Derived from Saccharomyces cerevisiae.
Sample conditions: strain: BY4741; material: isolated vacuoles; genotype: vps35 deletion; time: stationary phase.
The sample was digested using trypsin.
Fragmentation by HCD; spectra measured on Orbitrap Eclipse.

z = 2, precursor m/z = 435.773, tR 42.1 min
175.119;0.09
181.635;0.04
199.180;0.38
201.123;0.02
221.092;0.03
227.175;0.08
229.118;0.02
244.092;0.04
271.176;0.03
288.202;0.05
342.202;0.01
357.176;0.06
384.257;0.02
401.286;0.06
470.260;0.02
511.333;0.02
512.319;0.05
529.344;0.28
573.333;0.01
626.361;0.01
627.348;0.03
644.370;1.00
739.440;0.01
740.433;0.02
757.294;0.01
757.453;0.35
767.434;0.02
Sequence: LLDQLLR (95%); LLDQILR (5%)
Leucine and isoleucine cannot be told apart here.
Theoretical neutral mass: 869.5335 Da
Matched intensity: 96%
Backbone bonds with an ion: 6 of 6
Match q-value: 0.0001
Ion assignments (first sequence): 175.12 -> y1, 288.20 -> y2, 401.29 -> y3, 529.34 -> y4, 644.37 -> y5, 757.45 -> y6, 227.18 -> b2, 342.20 -> b3, 470.26 -> b4, 271.18 -> y2-NH3, 384.26 -> y3-NH3, 511.33 -> y4-H2O, 512.32 -> y4-NH3, 626.36 -> y5-H2O, 627.35 -> y5-NH3, 739.44 -> y6-H2O, 740.43 -> y6-NH3, 199.18 -> a2, 201.12 -> int LD-CO, 229.12 -> int LD, 244.09 -> int DQ, 357.18 -> int LDQ